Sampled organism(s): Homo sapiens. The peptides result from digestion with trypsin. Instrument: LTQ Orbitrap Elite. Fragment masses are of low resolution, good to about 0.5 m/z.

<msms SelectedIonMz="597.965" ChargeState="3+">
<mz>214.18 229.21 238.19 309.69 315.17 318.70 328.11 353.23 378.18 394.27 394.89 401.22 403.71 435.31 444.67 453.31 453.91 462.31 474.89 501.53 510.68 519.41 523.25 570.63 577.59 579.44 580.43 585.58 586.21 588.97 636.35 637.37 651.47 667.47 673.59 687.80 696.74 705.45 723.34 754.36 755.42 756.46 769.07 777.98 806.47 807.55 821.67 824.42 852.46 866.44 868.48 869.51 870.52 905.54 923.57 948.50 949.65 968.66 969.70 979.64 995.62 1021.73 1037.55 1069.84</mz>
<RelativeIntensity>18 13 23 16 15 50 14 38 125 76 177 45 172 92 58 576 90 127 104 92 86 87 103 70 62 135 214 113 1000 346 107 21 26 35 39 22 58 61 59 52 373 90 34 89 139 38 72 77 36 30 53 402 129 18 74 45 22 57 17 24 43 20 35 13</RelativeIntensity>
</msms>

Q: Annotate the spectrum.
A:
* 401.22 = y3
* 755.42 = y6
* 378.18 = y6^2+
* 869.51 = y7
* 435.31 = y7^2+
* 968.66 = y8
* 394.27 = b5
* 523.25 = b6
* 636.35 = b7
* 318.70 = b7^2+
* 723.34 = b8
* 824.42 = b9
* 923.57 = b10
* 462.31 = b10^2+
* 1037.55 = b11
* 519.41 = b11^2+
* 777.98 = b15^2+
* 852.46 = y7-17
* 705.45 = b8-18
* 353.23 = b8-18^2+
* 806.47 = b9-18
* 403.71 = b9-18^2+
* 453.31 = b10-18^2+
* 637.37 = b7 M+1
* 756.46 = y6 M+1
* 807.55 = b9-18 M+1
* 870.52 = y7 M+1
* 969.70 = y8 M+1

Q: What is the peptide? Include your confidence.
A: HGAGAEISTVNPEQYSK(+4.03), secure, 99%

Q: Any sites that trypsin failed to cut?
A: Missed cleavages: none.

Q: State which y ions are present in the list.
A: y3, y6, y7 and y8.

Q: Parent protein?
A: Phosphatidylinositol 5-phosphate 4-kinase type-2 alpha (PIP4K2A, P48426), residues 379 to 395 (not unique: other genes encoding it, 1).